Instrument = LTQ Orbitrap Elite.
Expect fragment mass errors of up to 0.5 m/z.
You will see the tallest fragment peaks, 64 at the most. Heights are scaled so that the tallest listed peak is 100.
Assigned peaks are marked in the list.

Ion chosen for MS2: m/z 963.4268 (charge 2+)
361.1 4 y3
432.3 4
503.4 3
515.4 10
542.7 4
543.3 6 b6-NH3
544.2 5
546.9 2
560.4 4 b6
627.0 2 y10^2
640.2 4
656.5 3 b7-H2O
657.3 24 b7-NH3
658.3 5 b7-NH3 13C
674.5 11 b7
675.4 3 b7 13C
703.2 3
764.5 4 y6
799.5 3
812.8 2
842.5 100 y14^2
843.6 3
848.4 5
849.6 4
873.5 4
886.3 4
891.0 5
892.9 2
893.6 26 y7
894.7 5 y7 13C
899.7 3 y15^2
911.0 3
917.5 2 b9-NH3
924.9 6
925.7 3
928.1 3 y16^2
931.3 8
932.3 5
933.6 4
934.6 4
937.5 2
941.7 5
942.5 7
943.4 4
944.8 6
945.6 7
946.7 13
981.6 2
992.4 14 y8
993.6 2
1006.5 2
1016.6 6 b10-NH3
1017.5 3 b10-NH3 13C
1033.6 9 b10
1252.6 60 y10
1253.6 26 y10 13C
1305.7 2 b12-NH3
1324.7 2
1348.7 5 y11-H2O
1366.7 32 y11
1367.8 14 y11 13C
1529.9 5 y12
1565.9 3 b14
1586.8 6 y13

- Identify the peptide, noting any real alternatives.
  AGNPGYNPYVEC[Carbamidomethyl]QDSVR (0.99)

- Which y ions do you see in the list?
  y3, y6, y7, y8, y10, y11, y12, y13, y14, y15 and y16.